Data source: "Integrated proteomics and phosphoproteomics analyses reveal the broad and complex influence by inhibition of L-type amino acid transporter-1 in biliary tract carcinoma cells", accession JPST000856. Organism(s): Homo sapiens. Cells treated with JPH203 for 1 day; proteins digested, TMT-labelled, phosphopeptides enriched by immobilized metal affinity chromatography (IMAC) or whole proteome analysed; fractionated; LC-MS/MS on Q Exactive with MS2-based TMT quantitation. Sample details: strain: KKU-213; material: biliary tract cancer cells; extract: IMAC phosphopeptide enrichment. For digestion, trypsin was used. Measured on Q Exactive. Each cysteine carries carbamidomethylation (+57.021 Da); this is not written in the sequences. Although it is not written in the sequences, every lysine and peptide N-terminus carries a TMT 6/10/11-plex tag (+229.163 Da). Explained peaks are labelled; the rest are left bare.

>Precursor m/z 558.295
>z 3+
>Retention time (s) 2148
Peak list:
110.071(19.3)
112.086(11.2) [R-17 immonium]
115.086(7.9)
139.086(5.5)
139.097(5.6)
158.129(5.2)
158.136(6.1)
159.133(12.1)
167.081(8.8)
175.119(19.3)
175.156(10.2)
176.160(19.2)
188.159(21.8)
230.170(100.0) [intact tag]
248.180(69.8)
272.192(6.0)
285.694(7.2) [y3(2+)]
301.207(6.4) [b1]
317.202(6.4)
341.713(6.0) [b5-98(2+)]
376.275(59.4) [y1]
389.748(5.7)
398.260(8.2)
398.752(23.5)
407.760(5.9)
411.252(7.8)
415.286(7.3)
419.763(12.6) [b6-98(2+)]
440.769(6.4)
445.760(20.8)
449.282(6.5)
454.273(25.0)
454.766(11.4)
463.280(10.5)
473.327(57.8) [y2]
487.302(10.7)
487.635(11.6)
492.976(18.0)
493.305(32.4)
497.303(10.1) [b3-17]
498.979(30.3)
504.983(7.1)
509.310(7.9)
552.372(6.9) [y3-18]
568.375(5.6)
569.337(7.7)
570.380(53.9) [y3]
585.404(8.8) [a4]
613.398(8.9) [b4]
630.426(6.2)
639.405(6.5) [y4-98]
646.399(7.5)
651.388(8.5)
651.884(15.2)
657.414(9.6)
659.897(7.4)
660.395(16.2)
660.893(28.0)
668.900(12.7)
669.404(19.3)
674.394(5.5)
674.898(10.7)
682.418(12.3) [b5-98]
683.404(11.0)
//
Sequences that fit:
1) ARGVS[+79.9663]RS[+79.9663]PPK - almost certain
Mods: phosphorylation on S5 and phosphorylation on S7 | Molecular formula: C60[13C]8H121N19[15N]2O23P2 | Theoretical neutral mass: 1671.8629 Da | Measured neutral mass: 1671.863 Da | Stretches of unproven order: R2-V4, S5-S7